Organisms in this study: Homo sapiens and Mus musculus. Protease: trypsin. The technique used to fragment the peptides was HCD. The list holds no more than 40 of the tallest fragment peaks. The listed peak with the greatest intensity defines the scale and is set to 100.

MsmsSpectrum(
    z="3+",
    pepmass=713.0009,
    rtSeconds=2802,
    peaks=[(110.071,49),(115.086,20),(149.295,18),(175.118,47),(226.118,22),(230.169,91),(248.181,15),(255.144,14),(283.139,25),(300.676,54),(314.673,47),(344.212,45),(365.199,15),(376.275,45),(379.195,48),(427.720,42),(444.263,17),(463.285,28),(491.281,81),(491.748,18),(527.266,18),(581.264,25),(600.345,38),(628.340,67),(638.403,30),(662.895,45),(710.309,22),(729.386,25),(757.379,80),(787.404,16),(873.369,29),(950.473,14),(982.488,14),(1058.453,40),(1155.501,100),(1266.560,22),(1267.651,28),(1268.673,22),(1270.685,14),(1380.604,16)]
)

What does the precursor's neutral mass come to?
2135.981 Da = 3 × (m/z − 1.00728).

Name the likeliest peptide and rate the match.
* (tmt)-NFHEPQPGQYEFSGDR 99%

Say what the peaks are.
110.071: imm H
175.118: y1
226.118: int. PQ
230.169: whole tag
283.139: int. QPG
314.673: b3^2
344.212: b1
379.195: b4^2
427.720: b5^2
463.285: a2
491.281: b2
491.748: b6^2
581.264: y5
600.345: a3
628.340: b3
710.309: y6
729.386: a4
757.379: b4
873.369: y7
982.488: b6
1058.453: y9
1155.501: y10
1380.604: y12

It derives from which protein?
Beta-galactosidase (Glb1, P23780, Mus musculus), residues 88 to 103 (not unique: other genes encoding it, 2).